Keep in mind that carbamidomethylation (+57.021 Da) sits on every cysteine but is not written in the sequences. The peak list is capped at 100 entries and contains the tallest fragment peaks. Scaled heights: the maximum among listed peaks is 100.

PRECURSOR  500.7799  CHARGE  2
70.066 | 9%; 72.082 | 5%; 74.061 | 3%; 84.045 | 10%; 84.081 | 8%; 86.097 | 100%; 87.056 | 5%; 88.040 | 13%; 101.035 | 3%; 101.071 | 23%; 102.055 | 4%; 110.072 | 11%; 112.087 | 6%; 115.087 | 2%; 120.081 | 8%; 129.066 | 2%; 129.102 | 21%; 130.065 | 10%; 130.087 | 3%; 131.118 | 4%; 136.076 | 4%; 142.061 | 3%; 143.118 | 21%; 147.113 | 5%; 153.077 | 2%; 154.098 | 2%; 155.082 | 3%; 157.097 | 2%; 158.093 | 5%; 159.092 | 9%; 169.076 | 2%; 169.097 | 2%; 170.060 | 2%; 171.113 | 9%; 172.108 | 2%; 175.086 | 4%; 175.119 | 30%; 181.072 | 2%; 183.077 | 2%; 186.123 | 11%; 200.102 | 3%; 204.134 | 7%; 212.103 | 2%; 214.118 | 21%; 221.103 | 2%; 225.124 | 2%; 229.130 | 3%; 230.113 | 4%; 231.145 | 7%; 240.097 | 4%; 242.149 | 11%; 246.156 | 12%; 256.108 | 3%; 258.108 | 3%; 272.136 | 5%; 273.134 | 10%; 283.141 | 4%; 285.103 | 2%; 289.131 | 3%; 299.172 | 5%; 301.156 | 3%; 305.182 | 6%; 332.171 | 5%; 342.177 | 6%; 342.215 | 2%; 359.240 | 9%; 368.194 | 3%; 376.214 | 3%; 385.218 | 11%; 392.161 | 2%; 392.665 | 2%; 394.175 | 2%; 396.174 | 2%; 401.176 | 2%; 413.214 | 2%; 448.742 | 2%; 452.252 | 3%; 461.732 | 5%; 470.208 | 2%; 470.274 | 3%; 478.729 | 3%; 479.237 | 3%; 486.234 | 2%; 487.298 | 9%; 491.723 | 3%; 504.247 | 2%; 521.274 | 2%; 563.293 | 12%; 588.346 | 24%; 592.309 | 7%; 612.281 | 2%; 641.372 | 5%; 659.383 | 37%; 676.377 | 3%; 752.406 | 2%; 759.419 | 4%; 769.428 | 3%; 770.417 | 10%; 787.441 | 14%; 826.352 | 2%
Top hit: [Carbamyl]-GLQATQLAR (confident, 99%)
Modifications: carbamylation on the N-terminus | Precursor error: -0.9 ppm | Protein match: Thiosulfate:glutathione sulfurtransferase (TSTD1, Q8NFU3) | Protein positions: 85-93 | Observed mass: 999.545 Da | Order not shown by the fragments: none
Ion assignments:
175.119 → y1
246.156 → y2
359.240 → y3
487.298 → y4
588.346 → y5
659.383 → y6
787.441 → y7
101.035 → b1
214.118 → b2
342.177 → b3
413.214 → b4
158.093 → y1-NH3
229.130 → y2-NH3
342.215 → y3-NH3
470.274 → y4-NH3
641.372 → y6-H2O
769.428 → y7-H2O
770.417 → y7-NH3
385.218 → y7-H2O++
186.123 → a2
172.108 → internal QA-CO
200.102 → internal QA
212.103 → internal TQ-H2O
230.113 → internal TQ
242.149 → internal LQ
74.061 → imm(T)
84.045 → imm(Q-NH3)
86.097 → imm(L/I)
101.071 → imm(Q)
112.087 → imm(R-NH3)

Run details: Taxon: Homo sapiens. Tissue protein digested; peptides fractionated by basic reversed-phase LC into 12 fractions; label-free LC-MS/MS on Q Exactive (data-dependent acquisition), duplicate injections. Sample conditions: material: lung tissue; clinical group: lung squamous cell carcinoma tumor; method: label-free LC-MS/MS, Q Exactive, basic reversed-phase fractionation; fraction: bRPLC fraction 08. Digestion was done with trypsin. Dissociation method: HCD.